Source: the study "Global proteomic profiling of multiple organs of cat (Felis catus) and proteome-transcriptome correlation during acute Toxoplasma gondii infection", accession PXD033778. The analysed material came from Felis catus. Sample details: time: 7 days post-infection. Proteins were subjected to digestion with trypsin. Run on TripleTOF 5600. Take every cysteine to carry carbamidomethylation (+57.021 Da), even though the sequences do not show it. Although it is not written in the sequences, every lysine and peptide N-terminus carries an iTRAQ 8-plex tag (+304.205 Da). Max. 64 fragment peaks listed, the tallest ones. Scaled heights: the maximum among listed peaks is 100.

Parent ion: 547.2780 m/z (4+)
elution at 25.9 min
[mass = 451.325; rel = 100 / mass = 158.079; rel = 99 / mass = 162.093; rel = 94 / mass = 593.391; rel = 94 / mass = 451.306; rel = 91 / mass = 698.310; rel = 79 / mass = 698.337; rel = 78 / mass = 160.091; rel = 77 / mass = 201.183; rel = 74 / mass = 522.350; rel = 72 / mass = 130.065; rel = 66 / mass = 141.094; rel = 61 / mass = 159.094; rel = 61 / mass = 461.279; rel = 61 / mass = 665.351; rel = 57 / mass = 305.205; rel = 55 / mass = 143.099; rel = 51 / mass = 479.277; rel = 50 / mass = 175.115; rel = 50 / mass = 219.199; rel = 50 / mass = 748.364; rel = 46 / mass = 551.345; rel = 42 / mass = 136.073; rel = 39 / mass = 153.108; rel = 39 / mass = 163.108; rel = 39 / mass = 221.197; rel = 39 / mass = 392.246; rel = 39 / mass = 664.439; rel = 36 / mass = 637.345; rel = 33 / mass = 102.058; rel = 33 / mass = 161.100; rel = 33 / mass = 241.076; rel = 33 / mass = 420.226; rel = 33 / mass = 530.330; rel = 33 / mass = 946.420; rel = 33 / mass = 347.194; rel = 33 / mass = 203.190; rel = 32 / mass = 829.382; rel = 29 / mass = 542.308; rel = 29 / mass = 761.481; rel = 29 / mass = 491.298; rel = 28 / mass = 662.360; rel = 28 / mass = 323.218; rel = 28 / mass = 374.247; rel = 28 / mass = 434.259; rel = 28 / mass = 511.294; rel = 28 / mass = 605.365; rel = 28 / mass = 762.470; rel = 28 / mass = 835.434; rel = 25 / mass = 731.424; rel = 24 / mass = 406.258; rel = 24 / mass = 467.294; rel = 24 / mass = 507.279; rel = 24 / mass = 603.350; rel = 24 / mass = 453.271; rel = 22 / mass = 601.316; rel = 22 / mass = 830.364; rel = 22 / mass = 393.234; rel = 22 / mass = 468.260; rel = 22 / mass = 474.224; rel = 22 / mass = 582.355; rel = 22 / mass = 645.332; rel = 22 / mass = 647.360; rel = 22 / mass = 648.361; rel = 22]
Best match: SSWTSEEEANPAAAK
Reliability: 99%
Mods: only the fixed ones
Theoretical neutral mass: 2185.1113 Da
Intensity explained: 21%
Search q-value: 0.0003
Organism: Felis catus
Precursor neutral mass: 2185.083 Da
Fragment ions: W immonium 159.094, b1 392.246, y1 451.325, b2 479.277, y2 522.350, y3 593.391, y4 664.439, b3 665.351, y5 761.481, b5-H2O 835.434